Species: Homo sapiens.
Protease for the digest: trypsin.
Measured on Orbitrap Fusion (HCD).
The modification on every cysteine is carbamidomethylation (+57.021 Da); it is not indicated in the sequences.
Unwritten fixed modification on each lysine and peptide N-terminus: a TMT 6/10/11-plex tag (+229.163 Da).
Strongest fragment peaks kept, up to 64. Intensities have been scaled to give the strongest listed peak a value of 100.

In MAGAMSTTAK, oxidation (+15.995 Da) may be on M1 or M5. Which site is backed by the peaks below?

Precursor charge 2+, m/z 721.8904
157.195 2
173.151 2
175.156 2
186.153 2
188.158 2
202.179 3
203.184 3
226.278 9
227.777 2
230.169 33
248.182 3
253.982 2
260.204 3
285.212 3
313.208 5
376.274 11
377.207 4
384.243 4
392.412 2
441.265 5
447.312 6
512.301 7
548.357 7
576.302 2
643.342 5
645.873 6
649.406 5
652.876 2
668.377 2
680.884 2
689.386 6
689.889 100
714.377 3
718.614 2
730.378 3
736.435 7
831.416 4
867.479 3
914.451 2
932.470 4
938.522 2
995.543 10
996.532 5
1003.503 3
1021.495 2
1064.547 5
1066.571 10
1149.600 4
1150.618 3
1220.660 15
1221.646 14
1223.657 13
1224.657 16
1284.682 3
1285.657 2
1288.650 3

The fragment evidence, b1 at 377.207, y8 at 995.543 and y9 at 1066.571, agrees with M1 but not with M5. The modification lies on M1, hence M(+15.99)AGAMSTTAK.

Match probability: 0.99
Fragment ions:
230.169: cleaved tag
376.274: y1
377.207: b1
384.243: b2-CH4SO
441.265: b3-CH4SO
447.312: y2
512.301: b4-CH4SO
548.357: y3
576.302: b4
643.342: b5-CH4SO
649.406: y4
689.889: p-CH4SO++
730.378: b6-CH4SO
736.435: y5
831.416: b7-CH4SO
867.479: y6
932.470: b8-CH4SO
938.522: y7
995.543: y8
1003.503: b9-CH4SO
1066.571: y9